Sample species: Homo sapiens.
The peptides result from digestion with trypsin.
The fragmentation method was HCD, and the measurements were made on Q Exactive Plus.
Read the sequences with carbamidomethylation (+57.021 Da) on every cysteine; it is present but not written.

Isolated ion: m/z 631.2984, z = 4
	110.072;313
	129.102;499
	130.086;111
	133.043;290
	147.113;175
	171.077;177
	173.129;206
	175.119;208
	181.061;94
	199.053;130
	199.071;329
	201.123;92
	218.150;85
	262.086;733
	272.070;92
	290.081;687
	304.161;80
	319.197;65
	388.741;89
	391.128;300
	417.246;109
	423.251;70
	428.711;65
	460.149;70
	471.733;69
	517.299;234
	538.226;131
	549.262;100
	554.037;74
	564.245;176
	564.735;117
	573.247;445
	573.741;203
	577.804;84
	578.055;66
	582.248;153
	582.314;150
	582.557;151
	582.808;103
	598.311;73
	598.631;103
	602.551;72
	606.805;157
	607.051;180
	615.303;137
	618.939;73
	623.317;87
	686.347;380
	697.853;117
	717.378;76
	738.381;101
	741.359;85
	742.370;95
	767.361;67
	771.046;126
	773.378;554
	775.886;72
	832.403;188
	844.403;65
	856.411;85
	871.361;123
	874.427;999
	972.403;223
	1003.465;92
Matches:
  LSLKKS(+79.97)HSS(+79.97)PSLHQDEAPTTAK (prob. 0.50)
  LSLKKS(+79.97)HS(+79.97)SPSLHQDEAPTTAK (prob. 0.25)
  LS(+79.97)LKKSHSS(+79.97)PSLHQDEAPTTAK (prob. 0.10)
  LS(+79.97)LKKSHS(+79.97)SPSLHQDEAPTTAK (prob. 0.05)
These differ only in where the modification sits.
Organism: Homo sapiens
Neutral mass: 2521.164 Da
Peak annotations (best match): y1-H2O at 129.10, Imm-H at 110.07, y5 at 517.30, a2 at 173.13, y8 at 832.40, p-H3PO4(4+) 13C at 607.05, y1 at 147.11, p-H3PO4(4+) at 606.81, y13(2+) at 697.85, y1-NH3 at 130.09, y10(2+) at 549.26, b2 at 201.12, b7-H3PO4(2+) at 388.74, y2 at 218.15, y7 at 717.38, y9-H2O(2+) at 471.73, y3 at 319.20, y16-H3PO4(2+) at 844.40